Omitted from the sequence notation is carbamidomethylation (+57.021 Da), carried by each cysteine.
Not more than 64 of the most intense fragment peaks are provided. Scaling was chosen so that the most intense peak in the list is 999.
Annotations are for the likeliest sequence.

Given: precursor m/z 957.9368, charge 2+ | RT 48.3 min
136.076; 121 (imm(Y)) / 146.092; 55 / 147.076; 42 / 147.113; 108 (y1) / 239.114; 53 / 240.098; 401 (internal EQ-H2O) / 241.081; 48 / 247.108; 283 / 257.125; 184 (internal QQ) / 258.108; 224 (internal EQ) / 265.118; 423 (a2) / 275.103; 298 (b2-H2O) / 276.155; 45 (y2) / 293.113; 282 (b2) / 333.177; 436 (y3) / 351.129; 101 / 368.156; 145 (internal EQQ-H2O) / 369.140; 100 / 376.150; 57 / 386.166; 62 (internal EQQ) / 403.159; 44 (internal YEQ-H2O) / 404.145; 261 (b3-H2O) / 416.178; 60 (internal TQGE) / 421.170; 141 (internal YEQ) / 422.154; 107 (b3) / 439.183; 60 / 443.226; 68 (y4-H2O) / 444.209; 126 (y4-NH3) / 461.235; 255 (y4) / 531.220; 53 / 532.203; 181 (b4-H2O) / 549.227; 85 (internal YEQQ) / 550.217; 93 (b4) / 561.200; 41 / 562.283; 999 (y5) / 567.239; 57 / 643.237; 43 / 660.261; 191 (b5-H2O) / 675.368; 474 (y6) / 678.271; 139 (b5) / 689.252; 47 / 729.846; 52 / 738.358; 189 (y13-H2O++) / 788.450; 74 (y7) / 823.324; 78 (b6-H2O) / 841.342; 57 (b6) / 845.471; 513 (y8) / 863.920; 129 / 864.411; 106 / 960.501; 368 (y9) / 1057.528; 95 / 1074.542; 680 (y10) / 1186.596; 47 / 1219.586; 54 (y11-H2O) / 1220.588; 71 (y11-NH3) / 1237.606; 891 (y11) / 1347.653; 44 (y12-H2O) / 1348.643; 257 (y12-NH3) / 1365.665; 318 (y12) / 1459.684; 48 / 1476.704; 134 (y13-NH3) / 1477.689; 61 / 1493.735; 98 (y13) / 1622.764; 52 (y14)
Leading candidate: EYEQQYNDGLITQGEK
Probability: 99%
Modifications: none; Molecular formula: C82H123N21O32; Mass error: -2.7 ppm; Backbone bonds with an ion: 14 of 15; Residues the ladder does not order: E1-Y2

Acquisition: The biological material was derived from Methylocystis hydrogenophila. Sample conditions: strain: SC2; material: cells. Peptides were generated by digestion with trypsin. Source instrument: Q Exactive.